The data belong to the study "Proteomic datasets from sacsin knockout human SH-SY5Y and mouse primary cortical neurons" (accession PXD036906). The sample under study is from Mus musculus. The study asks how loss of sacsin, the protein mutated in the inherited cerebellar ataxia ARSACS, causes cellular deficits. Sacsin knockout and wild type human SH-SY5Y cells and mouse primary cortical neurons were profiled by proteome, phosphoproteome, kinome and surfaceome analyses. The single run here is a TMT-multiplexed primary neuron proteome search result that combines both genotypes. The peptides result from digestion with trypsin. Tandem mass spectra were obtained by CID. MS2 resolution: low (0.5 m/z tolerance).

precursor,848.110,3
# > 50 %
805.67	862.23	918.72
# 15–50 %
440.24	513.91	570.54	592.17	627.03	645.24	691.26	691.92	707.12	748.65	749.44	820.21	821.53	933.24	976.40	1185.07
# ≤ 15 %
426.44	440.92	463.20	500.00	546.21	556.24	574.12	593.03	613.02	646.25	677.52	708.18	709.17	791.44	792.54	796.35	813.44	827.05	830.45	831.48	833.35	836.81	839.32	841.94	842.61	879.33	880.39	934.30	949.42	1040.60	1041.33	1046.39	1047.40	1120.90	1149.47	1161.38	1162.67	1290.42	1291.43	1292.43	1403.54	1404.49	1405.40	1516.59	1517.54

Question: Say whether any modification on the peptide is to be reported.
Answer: Yes, the peptide has a TMT 6/10/11-plex tag on the N-terminus and carbamidomethylation on C17.

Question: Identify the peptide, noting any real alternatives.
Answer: [TMT6plex]-STQVPHFLLEDLLLDEC[Carbamidomethyl]GAR
Certainty: 99%

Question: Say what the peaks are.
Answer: 463.20: y4, 592.17: y5, 707.12: y6, 820.21: y7, 933.24: y8, 1046.39: y9, 1161.38: y10, 1290.42: y11, 1403.54: y12, 1516.59: y13, 949.42: y16++, 546.21: b3, 645.24: b4, 879.33: b6, 440.24: b6++, 513.91: b7++, 570.54: b8++, 627.03: b9++, 691.26: b10++, 748.65: b11++, 805.67: b12++, 862.23: b13++, 918.72: b14++, 976.40: b15++, 1040.60: b16++, 1120.90: b17++, 1185.07: b19++, 574.12: y5-H2O, 796.35: b12-H2O++, 593.03: y5 13C, 646.25: b4 13C, 708.18: y6 13C, 934.30: y8 13C, 1047.40: y9 13C, 1291.43: y11 13C, 1404.49: y12 13C

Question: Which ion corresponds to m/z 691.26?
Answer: m/z 691.26 is b10++: the first 10 residues (STQVPHFLLE), charge 2+.

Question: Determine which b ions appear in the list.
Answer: b3, b4, b6, b7, b8, b9, b10, b11, b12, b13, b14, b15, b16, b17 and b19.

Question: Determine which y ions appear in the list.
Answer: y4, y5, y6, y7, y8, y9, y10, y11, y12, y13 and y16.